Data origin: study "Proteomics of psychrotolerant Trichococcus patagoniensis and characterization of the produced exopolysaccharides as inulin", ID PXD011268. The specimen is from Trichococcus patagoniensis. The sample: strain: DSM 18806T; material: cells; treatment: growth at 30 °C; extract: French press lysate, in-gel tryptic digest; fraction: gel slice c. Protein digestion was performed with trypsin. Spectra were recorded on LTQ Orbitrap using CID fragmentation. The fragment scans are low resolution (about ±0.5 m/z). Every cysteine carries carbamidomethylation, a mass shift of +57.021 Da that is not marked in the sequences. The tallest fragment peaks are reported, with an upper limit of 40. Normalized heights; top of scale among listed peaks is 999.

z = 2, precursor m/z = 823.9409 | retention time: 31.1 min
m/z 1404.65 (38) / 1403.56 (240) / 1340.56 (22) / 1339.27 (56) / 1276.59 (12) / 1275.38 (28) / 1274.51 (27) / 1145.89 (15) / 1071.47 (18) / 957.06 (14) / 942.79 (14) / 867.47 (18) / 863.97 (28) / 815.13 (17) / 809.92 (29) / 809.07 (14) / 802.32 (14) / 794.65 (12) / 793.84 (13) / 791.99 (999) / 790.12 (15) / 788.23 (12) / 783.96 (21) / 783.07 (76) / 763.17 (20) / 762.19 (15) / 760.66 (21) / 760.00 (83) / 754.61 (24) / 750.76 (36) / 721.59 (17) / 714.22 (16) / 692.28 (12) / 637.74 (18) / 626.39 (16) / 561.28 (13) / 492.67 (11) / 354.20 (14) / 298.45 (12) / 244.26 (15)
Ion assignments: b6 (754.61), b10 (1274.51), b11 +E (1403.56), y6-NH3 (763.17), b11 isotope (1404.65)
What it could be: {"RNEILQLM[Oxidation]M[Oxidation]IEPK": "99%"}
PTMs: oxidation on M8 and oxidation on M9; Calculated mass: 1645.8531 Da; Intensity explained: 17%; Bond coverage: 3 of 12; Source protein: Iron-regulated ABC transporter ATPase subunit SufC (C8U37_1126, A0A2T5IIU6); Residues: 153-165; Observed mass: 1645.867 Da; Residues whose order the peaks leave open: R1-Q6, L7-I10, P12-K13